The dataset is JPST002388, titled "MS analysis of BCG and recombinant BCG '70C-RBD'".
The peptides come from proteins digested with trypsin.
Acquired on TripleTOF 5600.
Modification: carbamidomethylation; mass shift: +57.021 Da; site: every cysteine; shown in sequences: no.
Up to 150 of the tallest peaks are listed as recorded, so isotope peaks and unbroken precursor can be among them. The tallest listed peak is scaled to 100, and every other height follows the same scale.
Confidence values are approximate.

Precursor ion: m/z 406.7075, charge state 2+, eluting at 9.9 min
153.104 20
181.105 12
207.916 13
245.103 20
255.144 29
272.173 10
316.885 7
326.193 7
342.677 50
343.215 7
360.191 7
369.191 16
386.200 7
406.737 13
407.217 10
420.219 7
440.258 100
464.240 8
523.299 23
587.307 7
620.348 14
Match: GAPM(+15.99)PAPR
Chance of being right: 99%
Elemental formula: C34H57N11O10S | Monoisotopic mass: 811.4011 Da | Mass error: -0.8 ppm | Matched intensity: 58% | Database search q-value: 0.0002
Fragment annotation: 255.144 y2-NH3, 272.173 y2, 342.677 y6(2+), 343.215 y3, 440.258 y4, 523.299 y5-CH4SO, 587.307 y5